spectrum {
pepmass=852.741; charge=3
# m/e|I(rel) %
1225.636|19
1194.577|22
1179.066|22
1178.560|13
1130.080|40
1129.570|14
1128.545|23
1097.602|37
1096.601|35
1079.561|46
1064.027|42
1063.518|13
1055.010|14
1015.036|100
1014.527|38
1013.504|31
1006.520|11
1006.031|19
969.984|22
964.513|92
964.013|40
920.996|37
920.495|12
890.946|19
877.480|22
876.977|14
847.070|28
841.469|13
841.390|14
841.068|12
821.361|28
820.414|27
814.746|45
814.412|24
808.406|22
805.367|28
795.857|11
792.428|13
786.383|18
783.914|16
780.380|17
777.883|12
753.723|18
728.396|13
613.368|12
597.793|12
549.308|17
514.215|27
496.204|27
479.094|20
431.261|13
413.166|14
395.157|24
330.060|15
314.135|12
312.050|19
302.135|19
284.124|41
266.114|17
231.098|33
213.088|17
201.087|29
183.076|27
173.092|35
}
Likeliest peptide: none found
Observed mass: 2555.201 Da

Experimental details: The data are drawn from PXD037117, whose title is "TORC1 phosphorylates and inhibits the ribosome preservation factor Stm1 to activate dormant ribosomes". The study's record names Saccharomyces cerevisiae and Homo sapiens. Recorded for this sample: extract: phosphopeptides (Fe(III)-IMAC enrichment). Data were collected on Orbitrap Fusion Lumos.